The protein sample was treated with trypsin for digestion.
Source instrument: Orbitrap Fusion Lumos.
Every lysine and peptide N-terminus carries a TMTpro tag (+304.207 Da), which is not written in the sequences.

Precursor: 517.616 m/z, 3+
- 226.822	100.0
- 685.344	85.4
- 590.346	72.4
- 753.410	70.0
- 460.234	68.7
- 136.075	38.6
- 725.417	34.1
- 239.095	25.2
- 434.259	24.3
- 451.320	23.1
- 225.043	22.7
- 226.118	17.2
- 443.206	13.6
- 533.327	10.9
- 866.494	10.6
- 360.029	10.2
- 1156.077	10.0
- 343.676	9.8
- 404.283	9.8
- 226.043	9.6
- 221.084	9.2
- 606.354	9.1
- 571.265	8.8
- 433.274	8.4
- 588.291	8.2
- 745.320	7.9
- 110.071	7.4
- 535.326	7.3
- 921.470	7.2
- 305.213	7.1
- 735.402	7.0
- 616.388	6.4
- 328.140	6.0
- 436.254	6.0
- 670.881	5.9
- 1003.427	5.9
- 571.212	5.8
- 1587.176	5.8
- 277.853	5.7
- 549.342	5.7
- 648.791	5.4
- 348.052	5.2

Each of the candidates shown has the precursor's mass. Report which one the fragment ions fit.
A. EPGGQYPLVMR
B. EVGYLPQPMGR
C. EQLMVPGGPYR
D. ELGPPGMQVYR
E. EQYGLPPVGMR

B, that is, EVGYLPQPMGR.

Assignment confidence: very high
Marked peaks: y6+ (685.34), b3+ (590.35), b4+ (753.41), y4+ (460.23), Imm-Y (136.08), a4+ (725.42), b1+ (434.26), int. PQ (226.12), y4-NH3+ (443.21), b2+ (533.33), b5+ (866.49), y5-NH3+ (571.27), y5+ (588.29), whole tag (305.21), b4-H2O+ (735.40), int. LPQP (436.25)